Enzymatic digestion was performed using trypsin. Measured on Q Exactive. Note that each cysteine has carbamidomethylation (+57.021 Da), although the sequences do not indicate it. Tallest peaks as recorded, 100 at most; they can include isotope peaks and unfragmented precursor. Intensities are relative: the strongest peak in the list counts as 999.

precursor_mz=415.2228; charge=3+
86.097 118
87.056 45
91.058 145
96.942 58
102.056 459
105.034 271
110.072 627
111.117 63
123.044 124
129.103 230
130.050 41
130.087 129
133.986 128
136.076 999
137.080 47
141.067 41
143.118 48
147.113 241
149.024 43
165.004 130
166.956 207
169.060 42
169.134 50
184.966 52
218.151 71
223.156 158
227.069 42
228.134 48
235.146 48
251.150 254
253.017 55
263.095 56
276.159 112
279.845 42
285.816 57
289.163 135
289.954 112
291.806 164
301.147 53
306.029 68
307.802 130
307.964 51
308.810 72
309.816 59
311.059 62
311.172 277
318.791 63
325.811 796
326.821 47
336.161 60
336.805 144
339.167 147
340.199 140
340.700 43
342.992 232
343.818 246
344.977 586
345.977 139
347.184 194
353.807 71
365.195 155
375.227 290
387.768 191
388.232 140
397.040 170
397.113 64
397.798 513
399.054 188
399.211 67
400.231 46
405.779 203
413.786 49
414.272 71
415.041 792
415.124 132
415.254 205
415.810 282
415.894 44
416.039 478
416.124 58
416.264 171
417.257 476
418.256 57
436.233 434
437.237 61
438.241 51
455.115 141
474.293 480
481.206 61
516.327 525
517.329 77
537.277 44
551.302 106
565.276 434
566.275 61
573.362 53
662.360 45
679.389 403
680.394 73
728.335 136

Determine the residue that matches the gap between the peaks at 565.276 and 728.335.
They sit 163.059 apart, and that matches tyrosine (Y) (residue mass 163.063).

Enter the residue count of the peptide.
Its length is 10 residues.

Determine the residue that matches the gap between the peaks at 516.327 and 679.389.
Peak-to-peak difference 163.062; matches tyrosine (Y), residue mass 163.063.

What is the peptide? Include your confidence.
HLNAEYVNRK
Posterior probability: 0.99

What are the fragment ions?
136.076 -> immonium Y, 110.072 -> immonium H, 516.327 -> y4, 417.257 -> y3, 102.056 -> immonium E, 436.233 -> b4, 565.276 -> b5, 679.389 -> y5, 251.150 -> b2, 147.113 -> y1, 129.103 -> y1-H2O, 347.184 -> b3-H2O, 223.156 -> a2, 365.195 -> b3, 340.199 -> y5²⁺, 728.335 -> b6, 130.087 -> y1-NH3, 86.097 -> immonium L/I, 517.329 -> y4+i, 680.394 -> y5+i, 566.275 -> b5+i, 437.237 -> b4+i, 418.256 -> y3+i, 137.080 -> immonium Y+i, 400.231 -> y3-NH3, 662.360 -> y5-NH3, 87.056 -> immonium N, 537.277 -> a5, 340.700 -> y5²⁺+i

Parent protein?
Uncharacterized protein (Tc00.1047053508409.320, Q4DWR5, Trypanosoma cruzi), residues 526 to 535; it is shared, with other genes numbering 1.

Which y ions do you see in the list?
y1, y3, y4 and y5.